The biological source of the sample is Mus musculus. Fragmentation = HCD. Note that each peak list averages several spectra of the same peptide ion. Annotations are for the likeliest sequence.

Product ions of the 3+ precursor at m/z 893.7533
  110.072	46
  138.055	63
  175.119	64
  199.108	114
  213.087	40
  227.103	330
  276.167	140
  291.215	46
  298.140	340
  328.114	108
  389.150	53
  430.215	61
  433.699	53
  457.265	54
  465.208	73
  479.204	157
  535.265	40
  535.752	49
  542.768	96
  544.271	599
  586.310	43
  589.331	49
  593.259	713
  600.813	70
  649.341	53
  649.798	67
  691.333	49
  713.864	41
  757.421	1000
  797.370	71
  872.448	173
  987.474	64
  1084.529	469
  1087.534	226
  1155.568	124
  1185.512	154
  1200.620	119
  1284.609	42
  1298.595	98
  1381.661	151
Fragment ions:
y1 175.12
y2 276.17
y5 589.33
y7 757.42
y8 872.45
y9 987.47
y10 1084.53
y10^2 542.77
y11 1155.57
y12 1284.61
y13 1381.66
y13^2 691.33
b5 797.37
b6^2 479.20
b8 1185.51
b8^2 593.26
b9 1298.60
b9^2 649.80
b3-H3PO4 457.27
b4-H3PO4 586.31
b6-H3PO4^2 430.22
b8-H3PO4 1087.53
b8-H3PO4^2 544.27
b9-H3PO4 1200.62
b9-H3PO4^2 600.81
b10-H3PO4^2 649.34
b11-H3PO4^2 713.86
int PE-CO 199.11
int PD 213.09
int PE 227.10
int PEA 298.14
int PDD 328.11
int C[Carbamidomethyl]LD 389.15
ID: [iTRAQ4plex]-SRS[Phospho]ELC[Carbamidomethyl]LDLPEAPDDPAALETR, likely; else [iTRAQ4plex]-S[Phospho]RSELC[Carbamidomethyl]LDLPEAPDDPAALETR, unlikely
From protein: KN motif and ankyrin repeat domain-containing protein 2 (Kank2, Q8BX02); Location: 246-267; Species: Mus musculus